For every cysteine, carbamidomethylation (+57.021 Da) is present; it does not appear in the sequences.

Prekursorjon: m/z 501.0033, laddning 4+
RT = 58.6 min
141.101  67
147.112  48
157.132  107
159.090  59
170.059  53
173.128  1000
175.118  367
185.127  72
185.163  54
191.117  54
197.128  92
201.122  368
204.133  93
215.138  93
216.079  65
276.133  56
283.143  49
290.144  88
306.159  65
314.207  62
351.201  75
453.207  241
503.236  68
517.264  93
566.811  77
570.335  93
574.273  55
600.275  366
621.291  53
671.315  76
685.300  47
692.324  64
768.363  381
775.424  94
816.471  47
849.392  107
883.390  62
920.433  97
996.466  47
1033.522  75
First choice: TVIAFQAHHIDPAFYDR (firm)
Mods: none | Formula: C93H133N25O25 | Error: -3.2 ppm | Intensity explained: 66% | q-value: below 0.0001 | Species: Nitrospira moscoviensis | Precursor neutral mass: 1999.984 Da | Order not fixed by the main ion series: T1-V2, A4-H9
Assignments: y1 (175.118), y2 (290.144), y3 (453.207), y4 (600.275), y5 (671.315), y6 (768.363), y7 (883.390), y8 (996.466), b2 (201.122), b3 (314.207), a2 (173.128), IA-CO internal (157.132), IA internal (185.127), FQ internal (276.133), HHID internal (503.236)

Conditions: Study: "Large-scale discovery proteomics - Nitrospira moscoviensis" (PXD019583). The sample comes from Nitrospira moscoviensis. Recorded for this sample: run type: fraction series; strain: M-1; genome: NZ_CP011801.1; material: cells; medium: NOB mineral salts medium with nitrite; setting: membrane bioreactor, steady state; extract: soluble protein fraction, high pH reversed-phase fractionated; fraction: high pH fraction 8. The peptides come from proteins digested with trypsin. Note that the instrument was Q Exactive.